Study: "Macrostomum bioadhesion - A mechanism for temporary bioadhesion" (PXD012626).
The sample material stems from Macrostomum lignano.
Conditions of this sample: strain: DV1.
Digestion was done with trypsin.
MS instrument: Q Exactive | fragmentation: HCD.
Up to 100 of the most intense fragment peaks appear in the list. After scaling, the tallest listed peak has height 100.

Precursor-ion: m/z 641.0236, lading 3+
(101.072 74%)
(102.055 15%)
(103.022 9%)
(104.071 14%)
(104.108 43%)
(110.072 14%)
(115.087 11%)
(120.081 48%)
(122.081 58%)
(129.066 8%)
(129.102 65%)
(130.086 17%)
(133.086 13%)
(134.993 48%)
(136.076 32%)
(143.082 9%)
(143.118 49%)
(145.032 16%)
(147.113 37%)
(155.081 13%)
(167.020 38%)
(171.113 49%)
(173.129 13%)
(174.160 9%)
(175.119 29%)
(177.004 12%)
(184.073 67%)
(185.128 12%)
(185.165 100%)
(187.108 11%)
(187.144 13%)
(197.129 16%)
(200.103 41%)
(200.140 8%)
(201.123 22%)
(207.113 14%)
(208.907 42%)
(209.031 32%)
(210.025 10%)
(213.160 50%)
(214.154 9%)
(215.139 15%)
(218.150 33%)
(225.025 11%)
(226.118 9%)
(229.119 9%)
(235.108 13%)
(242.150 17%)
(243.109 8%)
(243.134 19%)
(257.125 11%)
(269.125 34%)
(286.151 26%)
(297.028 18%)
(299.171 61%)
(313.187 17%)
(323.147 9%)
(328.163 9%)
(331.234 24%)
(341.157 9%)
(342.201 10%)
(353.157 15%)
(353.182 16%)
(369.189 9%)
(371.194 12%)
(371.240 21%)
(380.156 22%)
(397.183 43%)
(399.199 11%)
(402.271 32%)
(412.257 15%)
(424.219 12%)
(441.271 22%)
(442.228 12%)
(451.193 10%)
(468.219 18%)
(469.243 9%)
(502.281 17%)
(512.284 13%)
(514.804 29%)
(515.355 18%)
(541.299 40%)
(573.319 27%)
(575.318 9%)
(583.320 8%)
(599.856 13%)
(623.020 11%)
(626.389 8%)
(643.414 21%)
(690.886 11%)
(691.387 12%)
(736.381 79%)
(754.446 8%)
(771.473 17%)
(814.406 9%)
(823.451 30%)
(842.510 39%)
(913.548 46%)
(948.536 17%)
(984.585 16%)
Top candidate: VAQLEPGNQAAAQQIALAK
Posterior probability: 0.99
Next best: none close
Mods: none; Formula: C83H141N25O27; Theoretical neutral mass: 1920.0429 Da; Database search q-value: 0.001; Residues whose order the peaks leave open: V1-A2, P6-Q9
Identified fragments: y1 (147.113); y2 (218.150); y3 (331.234); y4 (402.271); y5 (515.355); y6 (643.414); y7 (771.473); y8 (842.510); y9 (913.548); y10 (984.585); y14^2 (690.886); b2 (171.113); b3 (299.171); b4 (412.257); b5 (541.299); y1-18 (129.102); y1-17 (130.086); y2-18 (200.140); y2-17 (201.123); y6-17 (626.389); y7-17 (754.446); a2 (143.118); PGN internal (269.125); AQL internal (313.187); AQQ internal (328.163); QLE-18 internal (353.182); QLE internal (371.194); PGNQ internal (397.183); AAQQ internal (399.199); AQLE internal (442.228); PGNQA internal (468.219); imm. Q (101.072); imm. E (102.055); y14^2 iso1 (691.387)